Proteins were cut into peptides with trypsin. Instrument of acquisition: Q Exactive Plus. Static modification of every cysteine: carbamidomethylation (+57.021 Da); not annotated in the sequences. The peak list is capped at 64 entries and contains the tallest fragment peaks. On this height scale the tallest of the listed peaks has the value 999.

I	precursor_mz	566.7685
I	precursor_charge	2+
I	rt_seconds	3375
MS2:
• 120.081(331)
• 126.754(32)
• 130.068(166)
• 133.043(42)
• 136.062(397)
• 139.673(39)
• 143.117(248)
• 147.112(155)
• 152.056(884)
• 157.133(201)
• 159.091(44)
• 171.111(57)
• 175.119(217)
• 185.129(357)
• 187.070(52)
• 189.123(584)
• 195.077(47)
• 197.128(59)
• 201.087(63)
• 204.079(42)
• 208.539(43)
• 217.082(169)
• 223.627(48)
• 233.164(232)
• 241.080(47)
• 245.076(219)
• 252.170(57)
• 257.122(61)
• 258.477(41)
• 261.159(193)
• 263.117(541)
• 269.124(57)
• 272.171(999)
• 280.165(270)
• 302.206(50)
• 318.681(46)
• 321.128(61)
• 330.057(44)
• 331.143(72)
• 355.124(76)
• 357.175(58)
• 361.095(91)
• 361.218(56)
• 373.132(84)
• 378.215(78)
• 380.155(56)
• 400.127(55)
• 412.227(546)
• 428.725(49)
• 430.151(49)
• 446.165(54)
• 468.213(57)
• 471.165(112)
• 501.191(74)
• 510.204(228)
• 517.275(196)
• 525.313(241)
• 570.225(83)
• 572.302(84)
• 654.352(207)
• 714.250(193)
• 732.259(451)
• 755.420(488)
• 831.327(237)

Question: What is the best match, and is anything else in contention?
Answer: DEQGACAVLAV
Posterior probability: 99%
Next best: -

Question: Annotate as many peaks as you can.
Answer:
* 133.043 = imm(C(cam))
* 171.111 = y2-H2O
* 189.123 = y2
* 217.082 = a2
* 245.076 = b2
* 302.206 = y3
* 355.124 = b3-H2O
* 373.132 = b3
* 430.151 = b4
* 501.191 = b5
* 714.250 = b7-H2O
* 732.259 = b7
* 831.327 = b8

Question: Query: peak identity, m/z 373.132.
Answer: The identity of the m/z 373.132 peak is b3: the first 3 residues (DEQ), charge 1+.

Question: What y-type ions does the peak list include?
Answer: y2 and y3.